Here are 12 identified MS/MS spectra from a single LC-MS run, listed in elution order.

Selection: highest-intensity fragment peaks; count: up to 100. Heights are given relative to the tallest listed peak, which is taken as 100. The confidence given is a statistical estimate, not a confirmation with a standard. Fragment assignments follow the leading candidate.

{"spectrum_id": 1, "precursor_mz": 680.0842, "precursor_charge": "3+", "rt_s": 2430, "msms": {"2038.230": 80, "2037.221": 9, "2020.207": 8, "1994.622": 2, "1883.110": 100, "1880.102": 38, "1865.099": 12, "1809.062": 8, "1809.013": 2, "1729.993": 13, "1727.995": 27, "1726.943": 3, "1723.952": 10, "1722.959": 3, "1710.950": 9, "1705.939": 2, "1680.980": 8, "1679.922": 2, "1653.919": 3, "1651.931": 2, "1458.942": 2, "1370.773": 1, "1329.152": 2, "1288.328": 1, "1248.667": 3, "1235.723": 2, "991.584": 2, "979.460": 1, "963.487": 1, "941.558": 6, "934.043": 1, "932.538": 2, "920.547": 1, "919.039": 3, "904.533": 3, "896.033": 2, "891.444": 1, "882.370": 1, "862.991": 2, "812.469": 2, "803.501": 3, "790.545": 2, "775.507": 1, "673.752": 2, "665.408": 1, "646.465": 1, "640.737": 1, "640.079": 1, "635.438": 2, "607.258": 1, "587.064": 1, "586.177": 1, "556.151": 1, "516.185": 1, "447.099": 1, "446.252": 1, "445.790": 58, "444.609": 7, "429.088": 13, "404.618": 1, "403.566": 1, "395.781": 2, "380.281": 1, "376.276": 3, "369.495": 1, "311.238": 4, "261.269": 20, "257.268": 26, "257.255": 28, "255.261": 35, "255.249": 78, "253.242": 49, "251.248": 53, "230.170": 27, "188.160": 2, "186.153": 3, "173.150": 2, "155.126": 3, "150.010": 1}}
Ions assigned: 2038.230 [p]; 230.170 [cleaved tag]; 376.276 [y_1]; 904.533 [b_4]; 1248.667 [b_7]; 803.501 [b_3]; 1235.723 [y_7]; 790.545 [y_3]; 395.781 [y_3++]; 991.584 [b_5]; 646.465 [a_2]; 775.507 [a_3]
Candidates:
  (+229.16)-SK(+229.16)ETSQEGK(+229.16)K(+229.16) (highly likely)
Theoretical neutral mass: 2037.2241 Da; Bonds covered: 5 of 9; Protein: Nucleolin (A0A3Q2CX89); Species: Cyprinodon variegatus; Measured neutral mass: 2037.231 Da

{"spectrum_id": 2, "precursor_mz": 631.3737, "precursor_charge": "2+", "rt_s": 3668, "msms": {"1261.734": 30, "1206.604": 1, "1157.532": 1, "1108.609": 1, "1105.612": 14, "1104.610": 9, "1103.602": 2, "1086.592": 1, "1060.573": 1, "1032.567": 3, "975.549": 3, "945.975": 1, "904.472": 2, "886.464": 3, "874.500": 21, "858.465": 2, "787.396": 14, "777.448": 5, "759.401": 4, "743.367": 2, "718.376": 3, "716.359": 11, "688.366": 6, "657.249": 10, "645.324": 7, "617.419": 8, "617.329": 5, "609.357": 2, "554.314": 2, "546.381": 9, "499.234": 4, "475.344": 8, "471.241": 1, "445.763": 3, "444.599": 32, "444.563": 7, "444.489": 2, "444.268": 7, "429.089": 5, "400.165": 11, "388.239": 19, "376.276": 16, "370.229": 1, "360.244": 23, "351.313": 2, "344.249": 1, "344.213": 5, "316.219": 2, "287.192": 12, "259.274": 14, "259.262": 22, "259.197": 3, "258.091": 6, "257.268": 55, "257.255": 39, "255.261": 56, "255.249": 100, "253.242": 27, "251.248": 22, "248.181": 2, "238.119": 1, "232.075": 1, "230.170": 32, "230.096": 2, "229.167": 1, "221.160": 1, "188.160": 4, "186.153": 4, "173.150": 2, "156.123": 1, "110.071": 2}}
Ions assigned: 230.170 [cleaved tag]; 1261.734 [p]; 360.244 [a_2]; 874.500 [y_6]; 388.239 [b_2]; 376.276 [y_1]; 787.396 [b_6]; 287.192 [b_1]; 400.165 [PC(+57.02)AA internal]; 716.359 [b_5]; 546.381 [y_3]; 617.419 [y_4]; 475.344 [y_2]; 645.324 [b_4]; 688.366 [a_5]; 617.329 [a_4]; 777.448 [y_5]; 759.401 [a_6]; 499.234 [PC(+57.02)AAV internal]; 259.197 [a_1]; 975.549 [y_7]; 886.464 [b_7]; 858.465 [a_7]; 370.229 [b_2-H2O]
Candidates:
  (+229.16)-GTPC(+57.02)AAVK(+229.16) (almost certain)
Theoretical neutral mass: 1260.7266 Da; Bonds covered: 7 of 7; Protein: Aldo-keto reductase family 1 member D1 (A0A3Q2CBN5); Species: Cyprinodon variegatus; Measured neutral mass: 1260.733 Da

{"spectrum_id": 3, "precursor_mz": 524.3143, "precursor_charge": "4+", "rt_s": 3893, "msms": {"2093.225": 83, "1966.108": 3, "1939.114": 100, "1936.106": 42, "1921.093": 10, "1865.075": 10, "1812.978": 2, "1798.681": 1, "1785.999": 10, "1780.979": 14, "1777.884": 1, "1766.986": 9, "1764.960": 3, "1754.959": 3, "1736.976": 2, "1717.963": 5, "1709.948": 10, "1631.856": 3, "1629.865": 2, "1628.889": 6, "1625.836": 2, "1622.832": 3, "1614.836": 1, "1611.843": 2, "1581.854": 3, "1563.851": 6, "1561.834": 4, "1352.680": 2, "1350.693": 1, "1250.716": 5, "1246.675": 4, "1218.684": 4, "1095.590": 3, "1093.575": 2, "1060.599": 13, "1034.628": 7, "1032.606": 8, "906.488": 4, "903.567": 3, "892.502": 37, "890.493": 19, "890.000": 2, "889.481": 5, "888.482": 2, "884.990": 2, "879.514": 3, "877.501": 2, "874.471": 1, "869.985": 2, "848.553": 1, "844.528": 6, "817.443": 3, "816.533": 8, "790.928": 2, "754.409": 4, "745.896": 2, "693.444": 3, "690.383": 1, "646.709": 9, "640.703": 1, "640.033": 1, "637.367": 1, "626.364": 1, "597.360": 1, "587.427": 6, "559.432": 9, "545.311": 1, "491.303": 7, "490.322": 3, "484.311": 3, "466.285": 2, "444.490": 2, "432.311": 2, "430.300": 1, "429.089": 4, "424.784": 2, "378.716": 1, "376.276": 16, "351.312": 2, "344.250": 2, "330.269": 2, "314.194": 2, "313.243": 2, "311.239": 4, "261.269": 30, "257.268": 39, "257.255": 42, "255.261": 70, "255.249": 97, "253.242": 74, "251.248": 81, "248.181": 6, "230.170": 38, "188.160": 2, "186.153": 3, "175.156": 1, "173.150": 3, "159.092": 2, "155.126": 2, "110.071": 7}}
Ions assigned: 230.170 [cleaved tag]; 376.276 [y_1]; 1060.599 [b_5]; 559.432 [a_1]; 816.533 [a_3]; 1032.606 [a_5]; 491.303 [y_2]; 1034.628 [y_4]; 844.528 [b_3]; 587.427 [b_1]; 1250.716 [y_6]; 1246.675 [b_6]; 754.409 [y_8++]; 1218.684 [a_6]; 159.092 [immonium W]; 424.784 [y_3++]; 745.896 [y_8-NH3++]; 466.285 [b_4++]; 848.553 [y_3]; 690.383 [y_7++]
Candidates:
  (+229.16)-K(+229.16)QESEWK(+229.16)DK(+229.16) (highly likely)
Theoretical neutral mass: 2093.2292 Da; Bonds covered: 8 of 8; Measured neutral mass: 2093.228 Da

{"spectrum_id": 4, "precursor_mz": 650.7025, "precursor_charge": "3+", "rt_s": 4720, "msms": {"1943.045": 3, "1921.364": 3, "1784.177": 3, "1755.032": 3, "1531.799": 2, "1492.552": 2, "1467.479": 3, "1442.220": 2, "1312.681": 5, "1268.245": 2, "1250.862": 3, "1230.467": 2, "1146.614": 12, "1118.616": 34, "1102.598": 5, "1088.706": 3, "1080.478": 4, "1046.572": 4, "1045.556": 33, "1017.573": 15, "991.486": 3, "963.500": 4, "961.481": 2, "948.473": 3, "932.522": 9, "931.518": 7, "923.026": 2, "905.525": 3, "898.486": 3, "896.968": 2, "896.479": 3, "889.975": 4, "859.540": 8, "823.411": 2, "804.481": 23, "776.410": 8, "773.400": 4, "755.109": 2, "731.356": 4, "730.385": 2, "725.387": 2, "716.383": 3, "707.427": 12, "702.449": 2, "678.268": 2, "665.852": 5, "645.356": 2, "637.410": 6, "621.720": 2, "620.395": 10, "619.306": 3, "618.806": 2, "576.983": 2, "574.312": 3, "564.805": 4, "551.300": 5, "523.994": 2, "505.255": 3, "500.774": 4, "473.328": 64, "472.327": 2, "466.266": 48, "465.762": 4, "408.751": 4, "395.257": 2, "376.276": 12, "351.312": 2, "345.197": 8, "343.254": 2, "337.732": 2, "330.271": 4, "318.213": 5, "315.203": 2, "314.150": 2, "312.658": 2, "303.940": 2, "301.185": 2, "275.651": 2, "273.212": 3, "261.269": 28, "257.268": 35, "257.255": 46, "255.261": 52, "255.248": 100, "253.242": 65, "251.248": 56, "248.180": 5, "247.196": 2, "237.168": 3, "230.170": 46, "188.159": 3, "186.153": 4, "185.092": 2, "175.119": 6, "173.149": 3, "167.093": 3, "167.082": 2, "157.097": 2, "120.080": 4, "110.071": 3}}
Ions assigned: 473.328 [y_2]; 466.266 [b_4++]; 230.170 [cleaved tag]; 1118.616 [a_6]; 1045.556 [b_5]; 804.481 [y_5]; 1017.573 [a_5]; 376.276 [y_1]; 1146.614 [b_6]; 707.427 [y_4]; 620.395 [y_3]; 345.197 [b_1]; 931.518 [b_4]; 1312.681 [b_8-H2O]; 665.852 [b_8++]; 120.080 [immonium F]; 408.751 [b_3++]; 564.805 [b_6-H2O++]; 905.525 [y_6]; 237.168 [y_2++]; 730.385 [b_9-H2O++]; 702.449 [b_2]
Candidates:
  (+229.16)-DK(+229.16)NDNTPSFPK(+229.16) (almost certain)
Theoretical neutral mass: 1949.0827 Da; Bonds covered: 10 of 10; Protein: Desmocollin 1 (DSC1, A0A3Q2EI33); Species: Cyprinodon variegatus; Measured neutral mass: 1949.086 Da

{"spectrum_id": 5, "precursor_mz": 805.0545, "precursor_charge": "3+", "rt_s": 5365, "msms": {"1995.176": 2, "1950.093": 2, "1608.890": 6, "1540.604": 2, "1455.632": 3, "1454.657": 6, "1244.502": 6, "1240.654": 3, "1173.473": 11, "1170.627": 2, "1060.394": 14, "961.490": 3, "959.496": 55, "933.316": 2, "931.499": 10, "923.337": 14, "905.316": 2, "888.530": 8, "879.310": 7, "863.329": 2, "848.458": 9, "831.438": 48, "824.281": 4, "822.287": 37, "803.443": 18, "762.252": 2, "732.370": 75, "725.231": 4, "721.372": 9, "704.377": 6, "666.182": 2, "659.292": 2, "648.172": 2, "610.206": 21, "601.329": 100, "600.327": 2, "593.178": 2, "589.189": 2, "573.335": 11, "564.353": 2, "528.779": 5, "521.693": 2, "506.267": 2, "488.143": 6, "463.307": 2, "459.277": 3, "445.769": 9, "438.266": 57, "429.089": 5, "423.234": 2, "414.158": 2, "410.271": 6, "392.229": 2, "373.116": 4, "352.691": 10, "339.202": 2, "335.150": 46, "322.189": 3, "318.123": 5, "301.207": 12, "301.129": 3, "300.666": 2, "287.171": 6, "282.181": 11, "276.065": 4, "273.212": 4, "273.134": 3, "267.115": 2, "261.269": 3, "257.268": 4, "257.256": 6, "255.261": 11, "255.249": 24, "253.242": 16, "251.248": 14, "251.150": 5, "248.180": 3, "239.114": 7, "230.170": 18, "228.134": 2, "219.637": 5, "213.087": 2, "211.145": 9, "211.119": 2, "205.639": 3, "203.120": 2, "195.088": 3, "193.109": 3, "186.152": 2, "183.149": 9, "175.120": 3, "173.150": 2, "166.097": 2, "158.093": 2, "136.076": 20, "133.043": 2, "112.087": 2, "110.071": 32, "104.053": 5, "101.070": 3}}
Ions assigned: 601.329 [b_3]; 732.370 [b_4]; 438.266 [b_2]; 959.496 [b_6]; 831.438 [b_5]; 335.150 [y_2]; 822.287 [y_6]; 110.071 [immonium H]; 610.206 [y_4]; 136.076 [immonium Y]; 803.443 [a_5]; 230.170 [cleaved tag]; 1060.394 [y_8]; 923.337 [y_7]; 301.207 [b_1]; 573.335 [a_3]; 1173.473 [y_9]; 282.181 [PLA internal]; 931.499 [a_6]; 183.149 [PL-CO internal]; 211.145 [PL internal]; 239.114 [HT internal]; 1454.657 [y_12]; 410.271 [a_2]; 488.143 [PDC(+57.02)D internal]; 704.377 [a_4]; 318.123 [y_2-NH3]; 528.779 [b_7++]; 104.053 [immonium M]; 219.637 [b_2++]; 251.150 [LH internal]; 273.212 [a_1]; 276.065 [DC(+57.02) internal]; 725.231 [y_5]; 373.116 [PDC(+57.02) internal]; 301.129 [HY internal]; 175.120 [y_1]; 322.189 [ALH internal]; 101.070 [immonium Q]; 273.134 [HY-CO internal]; 228.134 [VQ internal]; 211.119 [HT-CO internal]; 423.234 [ALHT internal]; 593.178 [y_4-NH3]; 213.087 [PD internal]; 521.693 [y_8-H2O++]; 158.093 [y_1-NH3]; 648.172 [PDC(+57.02)DC(+57.02) internal]; 339.202 [QPL internal]; 133.043 [immonium C(cam)]; 905.316 [y_7-H2O]; 112.087 [immonium R-NH3]
Candidates:
  (+229.16)-AHYMVQPLALHTPDC(+57.02)DC(+57.02)R (almost certain)
Theoretical neutral mass: 2412.1340 Da; Bonds covered: 15 of 17; Measured neutral mass: 2412.142 Da

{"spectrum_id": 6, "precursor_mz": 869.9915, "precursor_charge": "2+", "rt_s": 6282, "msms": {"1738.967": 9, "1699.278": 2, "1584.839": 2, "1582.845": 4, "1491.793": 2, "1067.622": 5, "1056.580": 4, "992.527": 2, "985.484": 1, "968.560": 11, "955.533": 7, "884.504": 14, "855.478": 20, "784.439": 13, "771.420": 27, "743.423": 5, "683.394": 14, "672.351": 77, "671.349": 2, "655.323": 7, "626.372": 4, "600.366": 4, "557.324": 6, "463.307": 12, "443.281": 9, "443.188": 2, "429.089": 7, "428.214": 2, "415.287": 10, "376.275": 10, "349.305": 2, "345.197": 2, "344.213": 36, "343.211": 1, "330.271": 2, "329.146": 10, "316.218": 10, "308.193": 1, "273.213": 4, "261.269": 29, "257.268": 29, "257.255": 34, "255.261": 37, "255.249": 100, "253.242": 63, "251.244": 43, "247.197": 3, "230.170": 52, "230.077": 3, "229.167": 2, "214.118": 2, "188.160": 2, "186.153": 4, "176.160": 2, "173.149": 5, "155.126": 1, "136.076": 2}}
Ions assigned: 672.351 [b_4]; 230.170 [cleaved tag]; 344.213 [b_1]; 771.420 [b_5]; 855.478 [y_6]; 884.504 [b_6]; 683.394 [y_4]; 784.439 [y_5]; 463.307 [y_2]; 968.560 [y_7]; 376.275 [y_1]; 415.287 [a_2]; 329.146 [VND internal]; 316.218 [a_1]; 443.281 [b_2]; 1738.967 [p]; 955.533 [b_7]; 655.323 [b_4-NH3]; 557.324 [b_3]; 743.423 [a_5]; 1067.622 [y_8]; 626.372 [y_3]; 1056.580 [b_8]; 428.214 [VNDV internal]; 136.076 [immonium Y]
Candidates:
  (+229.16)-NVNDVIATGYSK(+229.16) (almost certain)
Theoretical neutral mass: 1737.9667 Da; Bonds covered: 11 of 11; Protein: Large ribosomal subunit protein P2 (A0A3Q2FYG6); Species: Cyprinodon variegatus; Measured neutral mass: 1737.968 Da

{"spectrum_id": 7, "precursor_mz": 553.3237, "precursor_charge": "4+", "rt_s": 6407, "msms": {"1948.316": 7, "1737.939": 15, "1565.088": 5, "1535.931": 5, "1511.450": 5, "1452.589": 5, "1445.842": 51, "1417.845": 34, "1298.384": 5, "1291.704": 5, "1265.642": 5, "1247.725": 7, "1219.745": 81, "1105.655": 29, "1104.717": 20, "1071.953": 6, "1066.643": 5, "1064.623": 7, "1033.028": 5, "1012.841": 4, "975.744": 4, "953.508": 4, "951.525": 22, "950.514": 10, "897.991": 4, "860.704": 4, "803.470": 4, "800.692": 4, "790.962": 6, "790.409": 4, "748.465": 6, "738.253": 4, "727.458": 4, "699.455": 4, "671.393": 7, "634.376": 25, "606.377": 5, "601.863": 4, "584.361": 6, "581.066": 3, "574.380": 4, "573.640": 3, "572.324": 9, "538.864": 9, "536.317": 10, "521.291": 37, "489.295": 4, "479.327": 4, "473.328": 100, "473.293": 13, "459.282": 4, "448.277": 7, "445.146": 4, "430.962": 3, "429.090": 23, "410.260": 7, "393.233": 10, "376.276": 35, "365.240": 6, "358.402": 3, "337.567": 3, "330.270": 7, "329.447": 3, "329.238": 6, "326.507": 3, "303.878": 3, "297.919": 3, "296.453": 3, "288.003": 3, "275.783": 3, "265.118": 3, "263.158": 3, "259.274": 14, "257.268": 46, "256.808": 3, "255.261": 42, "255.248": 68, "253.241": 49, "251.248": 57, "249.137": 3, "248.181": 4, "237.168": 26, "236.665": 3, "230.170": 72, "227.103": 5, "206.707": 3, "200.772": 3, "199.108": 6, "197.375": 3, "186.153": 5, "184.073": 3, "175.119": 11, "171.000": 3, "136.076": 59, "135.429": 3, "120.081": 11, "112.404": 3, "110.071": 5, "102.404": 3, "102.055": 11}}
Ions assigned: 473.328 [y_2]; 1219.745 [b_6]; 230.170 [cleaved tag]; 136.076 [immonium Y]; 1445.842 [b_8]; 521.291 [b_2]; 376.276 [y_1]; 1417.845 [a_8]; 237.168 [y_2++]; 634.376 [b_3]; 1104.717 [b_5]; 1737.939 [b_10]; 102.055 [immonium E]; 393.233 [b_1]; 584.361 [y_3-H2O]; 365.240 [a_1]; 606.377 [a_3]; 699.455 [LIK(+229.16)D internal]; 601.863 [b_6-NH3++]
Candidates:
  (+229.16)-YQLIK(+229.16)DPEYEPK(+229.16) (almost certain)
Theoretical neutral mass: 2209.2603 Da; Bonds covered: 8 of 11; Protein: aromatase (A0A3Q2D765); Species: Cyprinodon variegatus; Measured neutral mass: 2209.266 Da

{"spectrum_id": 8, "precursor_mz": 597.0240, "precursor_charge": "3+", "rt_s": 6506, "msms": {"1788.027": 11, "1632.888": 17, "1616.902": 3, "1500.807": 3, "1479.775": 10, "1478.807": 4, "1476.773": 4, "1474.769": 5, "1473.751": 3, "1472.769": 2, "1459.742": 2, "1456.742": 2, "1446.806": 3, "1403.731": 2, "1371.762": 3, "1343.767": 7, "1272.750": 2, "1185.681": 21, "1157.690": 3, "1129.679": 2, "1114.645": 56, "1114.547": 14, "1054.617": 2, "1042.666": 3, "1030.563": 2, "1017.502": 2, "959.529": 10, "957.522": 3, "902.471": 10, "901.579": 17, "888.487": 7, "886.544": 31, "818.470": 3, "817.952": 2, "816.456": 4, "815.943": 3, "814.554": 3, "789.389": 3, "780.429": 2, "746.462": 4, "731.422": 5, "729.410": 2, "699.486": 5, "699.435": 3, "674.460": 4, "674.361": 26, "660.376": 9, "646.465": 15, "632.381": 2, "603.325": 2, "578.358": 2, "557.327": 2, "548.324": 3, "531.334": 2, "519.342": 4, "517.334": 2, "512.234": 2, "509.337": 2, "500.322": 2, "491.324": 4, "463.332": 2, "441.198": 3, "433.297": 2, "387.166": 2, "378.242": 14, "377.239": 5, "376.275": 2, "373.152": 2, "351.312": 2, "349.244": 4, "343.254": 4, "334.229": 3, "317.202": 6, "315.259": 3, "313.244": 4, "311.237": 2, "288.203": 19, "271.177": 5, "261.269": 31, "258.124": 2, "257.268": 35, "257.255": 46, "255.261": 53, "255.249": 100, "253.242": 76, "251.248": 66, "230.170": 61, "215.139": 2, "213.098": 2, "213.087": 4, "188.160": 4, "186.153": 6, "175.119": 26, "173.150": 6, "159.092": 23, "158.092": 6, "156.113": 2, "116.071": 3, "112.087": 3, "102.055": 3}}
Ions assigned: 230.170 [cleaved tag]; 175.119 [y_1]; 901.579 [y_6]; 959.529 [b_7]; 660.376 [b_4]; 888.487 [b_6]; 158.092 [y_1-NH3]; 343.254 [b_1]; 1446.806 [y_11]; 102.055 [immonium E]; 315.259 [a_1]; 112.087 [immonium R-NH3]; 531.334 [b_3]; 1129.679 [y_8]; 632.381 [a_4]
Candidates:
  (+229.16)-LTSEIDAIK(+229.16)GQR (highly likely)
Theoretical neutral mass: 1788.0511 Da; Bonds covered: 6 of 11; Protein: Keratin 8 (A0A3Q2DAH1); Species: Cyprinodon variegatus; Measured neutral mass: 1788.050 Da

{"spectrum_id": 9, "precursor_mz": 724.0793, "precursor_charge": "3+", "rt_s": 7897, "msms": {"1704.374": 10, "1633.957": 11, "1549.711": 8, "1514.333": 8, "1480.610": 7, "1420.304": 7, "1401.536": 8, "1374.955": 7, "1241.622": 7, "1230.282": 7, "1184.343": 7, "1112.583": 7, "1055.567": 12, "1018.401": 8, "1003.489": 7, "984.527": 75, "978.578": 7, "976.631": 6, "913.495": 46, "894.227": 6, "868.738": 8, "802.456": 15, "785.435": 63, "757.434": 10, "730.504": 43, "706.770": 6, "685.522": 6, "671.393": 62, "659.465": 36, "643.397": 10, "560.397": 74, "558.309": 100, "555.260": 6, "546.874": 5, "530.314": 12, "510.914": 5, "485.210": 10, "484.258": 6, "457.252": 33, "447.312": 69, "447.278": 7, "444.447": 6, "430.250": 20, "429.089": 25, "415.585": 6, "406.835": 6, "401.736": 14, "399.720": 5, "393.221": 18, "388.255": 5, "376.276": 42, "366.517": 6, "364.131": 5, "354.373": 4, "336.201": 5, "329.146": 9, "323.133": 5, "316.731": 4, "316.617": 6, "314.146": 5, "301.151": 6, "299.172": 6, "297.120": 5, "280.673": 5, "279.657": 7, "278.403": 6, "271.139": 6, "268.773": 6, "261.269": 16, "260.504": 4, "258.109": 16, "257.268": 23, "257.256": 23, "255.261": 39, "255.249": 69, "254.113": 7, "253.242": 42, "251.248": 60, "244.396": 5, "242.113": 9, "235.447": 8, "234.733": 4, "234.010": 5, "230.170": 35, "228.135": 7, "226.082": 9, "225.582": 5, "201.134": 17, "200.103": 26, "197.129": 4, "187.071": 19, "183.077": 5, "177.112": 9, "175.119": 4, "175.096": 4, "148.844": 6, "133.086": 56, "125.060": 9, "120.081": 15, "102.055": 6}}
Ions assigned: 558.309 [b_3]; 984.527 [b_7]; 560.397 [y_3]; 447.312 [y_2]; 785.435 [b_5]; 671.393 [b_4]; 913.495 [b_6]; 730.504 [y_5]; 376.276 [y_1]; 659.465 [y_4]; 230.170 [cleaved tag]; 200.103 [QA internal]; 430.250 [b_2]; 187.071 [GE internal]; 258.109 [EQ internal]; 1055.567 [b_8]; 530.314 [a_3]; 643.397 [a_4]; 329.146 [EAQ internal]; 228.135 [IN internal]; 1112.583 [b_9]; 1241.622 [b_10]; 102.055 [immonium E]; 299.172 [QAV internal]; 271.139 [QAA internal]; 314.146 [NQA internal]
Candidates:
  (+229.16)-AEQINQAAGEAQAVLAK(+229.16) (almost certain)
Theoretical neutral mass: 2169.2159 Da; Bonds covered: 14 of 16; Protein: Stomatin-like protein 2, mitochondrial (A0A3Q2EI02); Species: Cyprinodon variegatus; Measured neutral mass: 2169.216 Da

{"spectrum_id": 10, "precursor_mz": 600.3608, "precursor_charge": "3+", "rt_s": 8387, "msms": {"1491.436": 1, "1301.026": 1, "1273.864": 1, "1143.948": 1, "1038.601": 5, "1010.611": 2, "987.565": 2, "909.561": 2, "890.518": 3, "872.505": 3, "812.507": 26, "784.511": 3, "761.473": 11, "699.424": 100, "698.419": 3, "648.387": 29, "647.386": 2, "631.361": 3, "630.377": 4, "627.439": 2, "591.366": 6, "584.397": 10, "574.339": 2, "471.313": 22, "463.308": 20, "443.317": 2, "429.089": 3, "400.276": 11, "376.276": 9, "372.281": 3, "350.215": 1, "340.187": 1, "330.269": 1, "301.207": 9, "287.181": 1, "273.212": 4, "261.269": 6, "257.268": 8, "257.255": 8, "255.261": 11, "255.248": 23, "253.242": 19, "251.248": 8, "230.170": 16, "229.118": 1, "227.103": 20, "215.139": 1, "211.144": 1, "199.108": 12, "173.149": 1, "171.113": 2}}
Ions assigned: 699.424 [b_5]; 648.387 [y_4]; 812.507 [b_6]; 471.313 [b_3]; 227.103 [PE internal]; 463.308 [y_2]; 230.170 [cleaved tag]; 199.108 [PE-CO internal]; 761.473 [y_5]; 400.276 [b_2]; 584.397 [b_4]; 301.207 [b_1]; 376.276 [y_1]; 591.366 [y_3]; 1038.601 [b_8]; 630.377 [y_4-H2O]; 273.212 [a_1]; 784.511 [a_6]; 631.361 [y_4-NH3]; 890.518 [y_6]; 372.281 [a_2]; 872.505 [y_6-H2O]; 574.339 [y_3-NH3]; 987.565 [y_7]; 443.317 [a_3]; 909.561 [b_7]; 171.113 [VA internal]; 1010.611 [a_8]; 287.181 [y_3-H2O++]; 340.187 [LPE internal]; 229.118 [LD internal]; 211.144 [LP internal]
Candidates:
  (+229.16)-AVALDLPELGQSK(+229.16) (almost certain)
Theoretical neutral mass: 1798.0606 Da; Bonds covered: 12 of 12; Protein: Putative protein-lysine deacylase ABHD14B (A0A3Q2FK39); Species: Cyprinodon variegatus; Measured neutral mass: 1798.061 Da

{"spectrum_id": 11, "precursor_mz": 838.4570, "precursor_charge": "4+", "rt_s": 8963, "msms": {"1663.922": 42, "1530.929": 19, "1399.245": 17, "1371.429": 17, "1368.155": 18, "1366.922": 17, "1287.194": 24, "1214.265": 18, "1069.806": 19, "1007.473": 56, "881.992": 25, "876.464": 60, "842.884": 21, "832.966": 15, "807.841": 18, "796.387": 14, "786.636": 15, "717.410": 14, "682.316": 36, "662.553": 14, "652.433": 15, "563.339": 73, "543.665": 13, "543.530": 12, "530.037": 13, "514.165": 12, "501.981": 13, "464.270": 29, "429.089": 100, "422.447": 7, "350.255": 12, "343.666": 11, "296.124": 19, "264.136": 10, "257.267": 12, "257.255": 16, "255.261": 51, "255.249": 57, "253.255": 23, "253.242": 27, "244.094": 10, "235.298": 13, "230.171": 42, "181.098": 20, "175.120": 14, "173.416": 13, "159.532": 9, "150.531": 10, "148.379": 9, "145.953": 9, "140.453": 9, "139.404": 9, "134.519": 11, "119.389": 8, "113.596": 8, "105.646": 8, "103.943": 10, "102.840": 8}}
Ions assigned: 563.339 [b_3]; 876.464 [b_6]; 1007.473 [y_8]; 1663.922 [y_12]; 230.171 [cleaved tag]; 682.316 [y_5]; 464.270 [b_2]; 881.992 [y_13++]; 175.120 [y_1]
Candidates:
  (+229.16)-FSVPTDPTTNEGLVTVVK(+229.16)PIDYETNR (highly likely)
Theoretical neutral mass: 3349.7811 Da; Bonds covered: 8 of 25; Measured neutral mass: 3349.799 Da

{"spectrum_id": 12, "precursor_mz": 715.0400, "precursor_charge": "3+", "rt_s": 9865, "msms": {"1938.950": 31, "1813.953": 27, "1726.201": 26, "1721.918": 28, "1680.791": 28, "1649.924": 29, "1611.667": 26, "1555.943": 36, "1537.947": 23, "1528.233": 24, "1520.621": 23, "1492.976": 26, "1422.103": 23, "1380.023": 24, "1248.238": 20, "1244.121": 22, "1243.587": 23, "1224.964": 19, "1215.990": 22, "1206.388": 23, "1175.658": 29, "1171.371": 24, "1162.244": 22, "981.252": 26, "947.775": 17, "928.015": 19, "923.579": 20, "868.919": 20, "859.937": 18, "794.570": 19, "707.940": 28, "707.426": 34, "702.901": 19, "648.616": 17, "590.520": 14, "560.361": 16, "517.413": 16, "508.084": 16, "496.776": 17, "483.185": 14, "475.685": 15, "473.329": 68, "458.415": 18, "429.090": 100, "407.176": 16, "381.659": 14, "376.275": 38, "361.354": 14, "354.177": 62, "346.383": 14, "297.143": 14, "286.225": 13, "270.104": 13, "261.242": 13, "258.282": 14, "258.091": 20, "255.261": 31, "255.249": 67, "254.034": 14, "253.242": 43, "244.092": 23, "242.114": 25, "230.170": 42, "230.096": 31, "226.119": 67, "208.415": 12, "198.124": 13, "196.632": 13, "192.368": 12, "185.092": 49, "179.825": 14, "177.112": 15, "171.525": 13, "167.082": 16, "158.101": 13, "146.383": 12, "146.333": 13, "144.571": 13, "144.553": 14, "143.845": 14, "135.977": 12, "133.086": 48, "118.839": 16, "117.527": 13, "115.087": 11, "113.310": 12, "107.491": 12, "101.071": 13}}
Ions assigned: 473.329 [y_2]; 185.092 [b_2]; 230.170 [cleaved tag]; 376.275 [y_1]; 707.426 [y_4]; 242.114 [b_3]; 560.361 [y_3]; 167.082 [b_2-H2O]; 483.185 [b_6-H2O]; 101.071 [immonium Q]
Candidates:
  (+42.01)-AAGDGSLPQQLPC(+57.02)VFSPK(+229.16) (highly likely)
Theoretical neutral mass: 2142.0982 Da; Bonds covered: 6 of 17; Protein: WD repeat domain 43 (A0A3Q2GLU2); Species: Cyprinodon variegatus; Measured neutral mass: 2142.098 Da

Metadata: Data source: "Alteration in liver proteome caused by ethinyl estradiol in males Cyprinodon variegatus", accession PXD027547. organism=Cyprinodon variegatus. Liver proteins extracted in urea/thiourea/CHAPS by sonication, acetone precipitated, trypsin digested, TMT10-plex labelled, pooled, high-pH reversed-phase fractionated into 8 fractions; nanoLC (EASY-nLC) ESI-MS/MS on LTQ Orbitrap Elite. The digesting enzyme was trypsin. MS/MS acquired on LTQ Orbitrap Elite.